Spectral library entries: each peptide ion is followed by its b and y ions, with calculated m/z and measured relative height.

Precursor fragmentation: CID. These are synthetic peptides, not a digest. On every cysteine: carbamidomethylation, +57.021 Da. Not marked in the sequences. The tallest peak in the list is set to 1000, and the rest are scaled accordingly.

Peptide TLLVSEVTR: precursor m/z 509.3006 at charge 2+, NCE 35
175.119 20 "y1",
215.139 370 "b2",
276.167 60 "y2",
328.223 320 "b3",
375.235 50 "y3",
402.235 130 "y7²⁺",
427.292 280 "b4",
458.777 10 "y8²⁺",
504.278 70 "y4",
591.310 680 "y5",
643.366 30 "b6",
690.378 590 "y6",
742.435 40 "b7",
803.462 1000 "y7",
843.482 20 "b8"

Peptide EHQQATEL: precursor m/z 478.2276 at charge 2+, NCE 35
261.145 70 "y2",
267.109 20 "b2",
348.159 40 "b6²⁺",
362.192 110 "y3",
395.167 110 "b3",
412.680 1000 "b7²⁺",
413.706 240 "y7²⁺",
433.229 40 "y4",
523.226 40 "b4",
594.263 110 "b5",
689.346 20 "y6",
695.311 170 "b6",
824.353 220 "b7"

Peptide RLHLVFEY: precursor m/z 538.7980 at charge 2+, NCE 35
182.081 60 "y1",
270.192 20 "b2",
310.206 40 "b5²⁺",
311.124 30 "y2",
383.740 100 "b6²⁺",
407.251 50 "b3",
448.261 1000 "b7²⁺",
458.192 100 "y3",
520.335 110 "b4",
557.261 10 "y4",
619.404 410 "b5",
670.345 10 "y5",
766.472 160 "b6",
807.404 10 "y6",
895.515 110 "b7"

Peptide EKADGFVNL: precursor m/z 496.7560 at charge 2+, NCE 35
246.145 929 "y2",
324.653 357 "b6²⁺",
345.213 571 "y3",
431.209 1000 "b8²⁺",
432.235 71 "y8²⁺",
444.209 214 "b4",
549.303 214 "y5",
648.299 214 "b6",
664.330 71 "y6",
735.367 214 "y7",
747.367 643 "b7",
861.410 428 "b8"

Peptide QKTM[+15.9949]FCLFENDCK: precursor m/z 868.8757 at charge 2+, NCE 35
307.143 783 "y2",
422.170 87 "y3",
505.244 43 "b4",
536.213 391 "y4",
536.751 130 "b8²⁺",
543.223 87 "y8²⁺",
658.294 87 "b10²⁺",
665.256 522 "y5",
715.808 43 "b11²⁺",
740.799 348 "y11²⁺",
795.823 261 "b12²⁺",
804.846 1000 "y12²⁺",
812.324 478 "y6",
925.408 217 "y7",
1072.495 87 "b8",
1085.439 217 "y8",
1201.538 87 "b9",
1232.507 261 "y9",
1379.543 130 "y10",
1430.608 304 "b11",
1480.591 261 "y11"

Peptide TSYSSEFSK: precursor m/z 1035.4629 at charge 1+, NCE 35
352.150 60 "b3",
381.213 790 "y3",
439.182 100 "b4",
510.256 370 "y4",
526.214 50 "b5",
597.288 600 "y5",
655.257 250 "b6",
684.320 820 "y6",
802.325 300 "b7",
847.383 1000 "y7",
889.357 140 "b8",
934.415 190 "y8"

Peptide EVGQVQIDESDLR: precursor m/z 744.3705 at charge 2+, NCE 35
229.118 20 "b2",
286.140 30 "b3",
288.203 170 "y2",
403.230 70 "y3",
414.198 90 "b4",
424.211 10 "y7²⁺",
490.262 180 "y4",
513.267 180 "b5",
537.775 30 "y9²⁺",
601.804 60 "y10²⁺",
619.305 160 "y5",
630.315 420 "y11²⁺",
641.325 90 "b6",
679.849 80 "y12²⁺",
734.332 420 "y6",
754.409 40 "b7",
847.416 620 "y7",
869.436 40 "b8",
975.474 1000 "y8",
998.479 50 "b9",
1074.543 490 "y9",
1085.511 30 "b10",
1200.538 80 "b11",
1202.601 30 "y10",
1259.623 90 "y11",
1313.622 10 "b12"

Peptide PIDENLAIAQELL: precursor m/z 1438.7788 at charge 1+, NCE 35
455.214 70 "b4",
569.257 90 "b5",
682.341 190 "b6",
686.408 10 "y6",
753.378 280 "b7",
757.445 50 "y7",
866.462 480 "b8",
870.529 30 "y8",
937.499 280 "b9",
984.572 80 "y9",
1065.557 320 "b10",
1113.615 30 "y10",
1194.600 830 "b11",
1228.642 10 "y11",
1307.684 1000 "b12"

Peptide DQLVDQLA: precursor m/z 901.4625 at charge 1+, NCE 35
357.177 40 "b3",
446.225 20 "y4",
456.245 80 "b4",
545.293 20 "y5",
571.272 30 "b5",
658.377 40 "y6",
699.331 170 "b6",
812.415 1000 "b7"

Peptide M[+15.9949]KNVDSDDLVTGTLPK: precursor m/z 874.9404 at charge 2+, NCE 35
276.138 194 "b2",
357.250 226 "y3",
390.181 290 "b3",
458.297 32 "y4",
461.185 65 "b8²⁺",
472.277 65 "y9²⁺",
489.249 258 "b4",
515.319 161 "y5",
517.727 65 "b9²⁺",
529.790 32 "y10²⁺",
567.261 65 "b10²⁺",
604.276 484 "b5",
616.366 516 "y6",
617.785 65 "b11²⁺",
630.820 65 "y12²⁺",
646.295 65 "b12²⁺",
691.308 65 "b6",
696.819 129 "b13²⁺",
715.435 258 "y7",
737.375 97 "y14²⁺",
753.361 129 "b14²⁺",
801.888 194 "b15²⁺",
806.335 226 "b7",
828.519 419 "y8",
921.362 258 "b8",
943.546 387 "y9",
1034.446 129 "b9",
1058.573 194 "y10",
1133.514 323 "b10",
1145.605 936 "y11",
1234.562 97 "b11",
1260.632 1000 "y12",
1291.583 97 "b12",
1359.700 452 "y13",
1392.631 97 "b13",
1473.743 677 "y14",
1505.715 452 "b14",
1601.838 32 "y15"